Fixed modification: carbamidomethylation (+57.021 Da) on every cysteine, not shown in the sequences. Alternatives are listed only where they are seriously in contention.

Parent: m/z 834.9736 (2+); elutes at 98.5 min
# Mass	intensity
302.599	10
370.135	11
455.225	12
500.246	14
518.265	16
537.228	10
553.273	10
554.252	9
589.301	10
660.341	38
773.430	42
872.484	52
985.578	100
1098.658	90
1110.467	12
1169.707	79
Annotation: 518.27 y5, 589.30 y6, 660.34 y7, 773.43 y8, 872.48 y9, 985.58 y10, 1098.66 y11, 1169.71 y12, 500.25 b5, 370.14 b4-NH3, 553.27 b6-H2O, 554.25 b6-NH3
ID: TGNNLAIIVLAAGQGTR - 0.99
Modifications: none
Elemental formula: C71H125N23O23
Calculated monoisotopic mass: 1667.9319 Da
Share of listed intensity explained: 91%
Cleavages seen: 8 of 16
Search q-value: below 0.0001
Protein: Bifunctional protein GlmU (glmU, A0AAD3ZY69)
Location: 2-18

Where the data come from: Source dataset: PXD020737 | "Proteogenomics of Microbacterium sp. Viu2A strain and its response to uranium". Source organism: Microbacterium sp. Sample details: strain: Viu2A. Peptides were generated by digestion with trypsin. Mass spectrometer: Q Exactive HF.